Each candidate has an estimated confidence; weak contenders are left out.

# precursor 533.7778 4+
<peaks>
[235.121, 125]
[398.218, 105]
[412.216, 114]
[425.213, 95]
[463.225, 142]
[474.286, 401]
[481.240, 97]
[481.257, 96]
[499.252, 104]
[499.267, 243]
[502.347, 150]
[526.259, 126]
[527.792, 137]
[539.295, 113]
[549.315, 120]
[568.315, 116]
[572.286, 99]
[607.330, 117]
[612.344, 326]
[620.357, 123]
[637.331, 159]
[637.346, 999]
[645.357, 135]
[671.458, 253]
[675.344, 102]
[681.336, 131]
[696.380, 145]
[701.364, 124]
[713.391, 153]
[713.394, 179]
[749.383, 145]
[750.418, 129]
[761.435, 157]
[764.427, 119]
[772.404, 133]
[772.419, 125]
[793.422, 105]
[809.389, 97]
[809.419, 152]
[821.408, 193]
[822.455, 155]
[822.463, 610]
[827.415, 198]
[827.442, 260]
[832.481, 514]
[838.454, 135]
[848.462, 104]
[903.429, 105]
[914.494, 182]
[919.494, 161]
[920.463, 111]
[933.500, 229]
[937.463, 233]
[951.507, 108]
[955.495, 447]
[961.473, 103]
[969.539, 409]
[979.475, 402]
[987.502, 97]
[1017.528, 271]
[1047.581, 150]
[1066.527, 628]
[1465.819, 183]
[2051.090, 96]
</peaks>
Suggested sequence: TESKLDFTGVVQNTITNHK
Match confidence: 0.99
Also possible: -
Modified residues: none; Molecular formula: C92H150N26O32; Theoretical neutral mass: 2131.0909 Da; Matched intensity: 26%; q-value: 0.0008; Organism: Chryseobacterium nematophagum; Neutral mass: 2131.082 Da; Order not shown by the fragments: T1-E2, S3-F7, T8-G9, N17-K19
Peak labels:
398.218 y3
481.240 b9-H2O²⁺
481.257 y4-H2O
499.267 y4
527.792 y9²⁺
568.315 y10-H2O²⁺
612.344 y5
696.380 y6-NH3
701.364 b13-H2O²⁺
713.394 y6
809.419 y7-H2O
821.408 b7
827.442 y7
951.507 y17²⁺
955.495 y8
961.473 b9-H2O
979.475 b9

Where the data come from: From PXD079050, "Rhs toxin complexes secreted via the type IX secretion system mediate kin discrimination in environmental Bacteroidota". In terms of species, the sample is from Chryseobacterium nematophagum. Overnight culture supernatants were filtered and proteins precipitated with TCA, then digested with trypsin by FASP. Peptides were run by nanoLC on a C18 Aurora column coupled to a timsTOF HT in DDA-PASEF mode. Sample details: material: culture supernatant (secreted proteins); genotype: wild type; time: overnight culture; extract: TCA precipitation. Enzyme used for proteolysis: trypsin. The spectra were recorded on timsTOF HT.